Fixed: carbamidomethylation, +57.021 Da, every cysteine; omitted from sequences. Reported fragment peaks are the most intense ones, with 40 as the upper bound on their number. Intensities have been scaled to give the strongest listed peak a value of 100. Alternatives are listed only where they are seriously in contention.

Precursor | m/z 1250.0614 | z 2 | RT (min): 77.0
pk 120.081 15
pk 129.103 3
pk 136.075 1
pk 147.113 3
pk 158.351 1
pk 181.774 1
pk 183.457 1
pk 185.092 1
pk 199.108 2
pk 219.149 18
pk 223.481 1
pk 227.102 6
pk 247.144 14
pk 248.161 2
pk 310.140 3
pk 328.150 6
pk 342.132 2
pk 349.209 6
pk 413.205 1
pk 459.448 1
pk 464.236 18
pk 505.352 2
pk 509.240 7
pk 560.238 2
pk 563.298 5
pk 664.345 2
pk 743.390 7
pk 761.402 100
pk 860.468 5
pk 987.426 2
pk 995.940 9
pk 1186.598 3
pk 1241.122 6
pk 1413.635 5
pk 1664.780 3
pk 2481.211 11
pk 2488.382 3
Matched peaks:
147.113	y1
248.161	y2
349.209	y3
464.236	y4
563.298	y5
664.345	y6
761.402	y7
860.468	y8
1413.635	y12
995.940	y17(2+)
247.144	b2
509.240	b4
129.103	y1-H2O
743.390	y7-H2O
1186.598	y11-CH4SO
987.426	y17-NH3(2+)
219.149	a2
199.108	int PT
227.102	int PE
310.140	int PET-H2O
328.150	int PET
413.205	int PTVD
120.081	F immonium
136.075	Y immonium
Top candidate: FVFDPETSYYDM[+15.9949]QVPTVDTTK [near certain, 99%]
Modified residues: oxidation on M12
Formula: C113H163N23O39S
Precursor mass error: -4.7 ppm
Intensity explained: 88%
Bonds covered: 11 of 20
Protein match: Dynein heavy chain at 16F (Dhc16F, Q9VWZ3)
Neutral mass: 2498.108 Da

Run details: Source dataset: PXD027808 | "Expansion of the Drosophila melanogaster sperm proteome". Sample: Drosophila melanogaster. Conditions of this sample: strain: w1118; material: sperm from seminal vesicles; time: 7 days old; medium: cornmeal medium. The proteins underwent trypsin digestion. MS used: Q Exactive.